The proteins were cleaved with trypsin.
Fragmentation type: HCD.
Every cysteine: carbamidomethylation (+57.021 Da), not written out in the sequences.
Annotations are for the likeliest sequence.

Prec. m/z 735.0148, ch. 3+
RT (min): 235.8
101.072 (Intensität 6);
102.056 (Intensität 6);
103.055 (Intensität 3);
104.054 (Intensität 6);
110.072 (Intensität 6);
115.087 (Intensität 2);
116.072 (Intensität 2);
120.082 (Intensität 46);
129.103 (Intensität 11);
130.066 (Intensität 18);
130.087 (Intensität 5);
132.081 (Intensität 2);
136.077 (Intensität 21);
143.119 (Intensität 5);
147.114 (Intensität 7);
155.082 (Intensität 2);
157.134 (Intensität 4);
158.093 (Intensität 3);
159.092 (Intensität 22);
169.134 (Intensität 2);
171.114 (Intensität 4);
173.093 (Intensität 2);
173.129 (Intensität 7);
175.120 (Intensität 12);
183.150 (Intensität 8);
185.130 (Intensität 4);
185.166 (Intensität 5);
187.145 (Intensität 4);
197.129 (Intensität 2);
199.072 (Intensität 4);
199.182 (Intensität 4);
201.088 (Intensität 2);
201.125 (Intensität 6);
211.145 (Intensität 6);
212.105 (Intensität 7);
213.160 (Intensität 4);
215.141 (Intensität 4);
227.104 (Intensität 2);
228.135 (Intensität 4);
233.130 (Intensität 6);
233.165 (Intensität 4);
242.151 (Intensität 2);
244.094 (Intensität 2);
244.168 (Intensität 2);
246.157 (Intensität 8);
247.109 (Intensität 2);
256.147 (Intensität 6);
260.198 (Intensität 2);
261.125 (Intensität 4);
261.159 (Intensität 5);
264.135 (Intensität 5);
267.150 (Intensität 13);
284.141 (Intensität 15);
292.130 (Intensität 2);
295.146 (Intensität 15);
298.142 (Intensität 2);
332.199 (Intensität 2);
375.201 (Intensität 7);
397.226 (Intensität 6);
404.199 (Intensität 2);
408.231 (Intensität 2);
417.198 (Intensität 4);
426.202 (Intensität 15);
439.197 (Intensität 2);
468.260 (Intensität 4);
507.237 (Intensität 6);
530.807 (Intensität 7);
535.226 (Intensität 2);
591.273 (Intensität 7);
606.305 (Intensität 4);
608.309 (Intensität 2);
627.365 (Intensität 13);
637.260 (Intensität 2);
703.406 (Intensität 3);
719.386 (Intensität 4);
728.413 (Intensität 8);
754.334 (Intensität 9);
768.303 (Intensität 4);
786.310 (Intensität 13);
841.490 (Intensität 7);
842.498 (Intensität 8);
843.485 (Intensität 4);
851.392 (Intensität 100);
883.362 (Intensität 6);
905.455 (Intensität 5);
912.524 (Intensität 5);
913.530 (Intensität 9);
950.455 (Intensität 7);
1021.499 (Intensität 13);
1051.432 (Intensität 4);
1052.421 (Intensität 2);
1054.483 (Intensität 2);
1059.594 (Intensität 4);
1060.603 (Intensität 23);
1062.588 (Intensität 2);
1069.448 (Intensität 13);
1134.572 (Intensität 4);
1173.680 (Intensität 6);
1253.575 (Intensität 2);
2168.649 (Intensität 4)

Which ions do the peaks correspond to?
175.120 -> y1, 246.157 -> y2, 375.201 -> y3, 591.273 -> y5, 754.334 -> y6, 851.392 -> y7, 426.202 -> y7++, 950.455 -> y8, 1021.499 -> y9, 1134.572 -> y10, 292.130 -> b2, 439.197 -> b3, 786.310 -> b6, 883.362 -> b7, 1069.448 -> b8, 1253.575 -> b10, 158.093 -> y1-NH3, 417.198 -> y7-H2O++, 637.260 -> b5-H2O, 768.303 -> b6-H2O, 1051.432 -> b8-H2O, 1052.421 -> b8-NH3, 101.072 -> a1, 264.135 -> a2, 143.119 -> AV-CO internal, 157.134 -> LA-CO internal, 169.134 -> VP-CO internal, 171.114 -> AV internal, 173.093 -> EA-CO internal, 185.130 -> LA internal, 197.129 -> VP internal, 201.088 -> EA internal, 233.130 -> PY-CO internal, 256.147 -> PW-CO internal, 261.125 -> PY internal, 284.141 -> PW internal, 397.226 -> PWL internal, 468.260 -> PWLA internal, 102.056 -> immonium E, 104.054 -> immonium M, 120.082 -> immonium F, 136.077 -> immonium Y, 159.092 -> immonium W

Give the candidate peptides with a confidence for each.
QYFSEMPWLAVPYTDEAR, probability 99%

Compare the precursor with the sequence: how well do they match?
A theoretical m/z of 735.0103 puts the error at +6.1 ppm.